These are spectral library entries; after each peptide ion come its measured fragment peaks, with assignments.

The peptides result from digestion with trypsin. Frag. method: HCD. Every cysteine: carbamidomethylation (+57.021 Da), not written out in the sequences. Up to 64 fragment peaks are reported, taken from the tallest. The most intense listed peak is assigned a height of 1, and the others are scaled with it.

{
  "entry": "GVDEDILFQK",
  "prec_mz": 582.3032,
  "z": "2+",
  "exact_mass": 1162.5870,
  "ms2": [[120.081, 0.128, "Imm-F"], [126.925, 0.023], [126.935, 0.027], [129.102, 1.000, "a(2)+"], [130.087, 0.031, "y(1)-NH3+"], [136.076, 0.098], [147.112, 0.113, "y(1)+"], [157.097, 0.278, "b(2)+"], [157.133, 0.026], [173.092, 0.021], [173.129, 0.052], [175.119, 0.021], [185.128, 0.025], [185.165, 0.015], [200.139, 0.017], [201.124, 0.103, "int DI-CO"], [204.134, 0.018], [217.082, 0.082, "int DE-CO"], [226.119, 0.021], [227.067, 0.018, "int DE-H2O"], [229.118, 0.025, "int DI"], [233.164, 0.020, "int LF-CO"], [240.134, 0.022], [245.076, 0.098, "int DE"], [249.159, 0.017], [257.160, 0.070, "y(2)-H2O+"], [258.144, 0.114, "y(2)-NH3+"], [261.159, 0.017, "int LF"], [272.125, 0.102, "b(3)+"], [275.170, 0.098, "y(2)+"], [276.134, 0.054, "int FQ"], [302.096, 0.015], [342.202, 0.018, "int DIL"], [360.102, 0.119, "int DED"], [387.204, 0.018], [422.239, 0.246, "y(3)+"], [445.193, 0.025], [473.188, 0.065, "int DEDI"], [516.293, 0.024], [517.295, 0.030], [535.323, 0.208, "y(4)+"], [586.270, 0.061], [648.409, 0.093, "y(5)+"], [733.340, 0.028], [746.400, 0.018, "y(6)-NH3+"], [763.432, 0.196, "y(6)+"], [764.426, 0.028], [874.465, 0.024, "y(7)-H2O+"], [875.439, 0.018, "y(7)-NH3+"], [892.478, 0.106, "y(7)+"], [903.463, 0.027], [1007.501, 0.426, "y(8)+"]]
}
Estimated probability: 0.99

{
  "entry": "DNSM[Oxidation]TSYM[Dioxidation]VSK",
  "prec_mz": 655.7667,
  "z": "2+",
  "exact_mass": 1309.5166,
  "ms2": [[127.195, 0.086], [129.102, 0.341, "y(1)-H2O+"], [130.087, 0.129, "y(1)-NH3+"], [131.082, 0.057], [133.043, 0.125], [136.076, 0.114, "Imm-Y"], [143.118, 0.101], [147.113, 0.227, "y(1)+"], [157.061, 0.046], [157.134, 0.051], [159.076, 0.090], [171.113, 0.124], [175.119, 0.049], [185.055, 0.093], [189.087, 0.043], [202.082, 0.055, "a(2)+"], [212.066, 0.042, "b(2)-H2O+"], [213.032, 0.178], [214.082, 0.375], [220.075, 0.128], [226.119, 0.104], [230.078, 0.230, "b(2)+"], [234.145, 0.179, "y(2)+"], [248.070, 0.519], [251.068, 0.043], [262.141, 0.056], [299.098, 0.104, "b(3)-H2O+"], [300.083, 0.041, "b(3)-NH3+"], [305.091, 0.550], [317.124, 0.118], [333.215, 0.081, "y(3)+"], [337.113, 0.042], [357.160, 0.119], [376.162, 0.279], [391.183, 0.044], [404.158, 0.125], [454.186, 0.093], [496.246, 0.046, "y(4)+"], [532.227, 0.089, "y(9)-H2O++"], [551.213, 0.353], [601.223, 0.051], [650.282, 0.048], [659.307, 0.045, "y(5)+"], [730.333, 0.043], [746.343, 0.160, "y(6)+"], [747.334, 1.000], [761.267, 0.052], [816.358, 0.041], [829.374, 0.049, "y(7)-H2O+"], [831.392, 0.146], [847.387, 0.262, "y(7)+"], [889.349, 0.128], [890.343, 0.180], [898.355, 0.143], [907.365, 0.845], [930.421, 0.048, "y(8)-CH4SO+"], [937.418, 0.044], [994.432, 0.112, "y(8)+"], [1006.428, 0.149], [1017.454, 0.111, "y(9)-CH4SO+"], [1027.398, 0.222], [1063.451, 0.764, "y(9)-H2O+"], [1081.456, 0.150, "y(9)+"], [1140.489, 0.056]]
}
Estimated probability: 0.90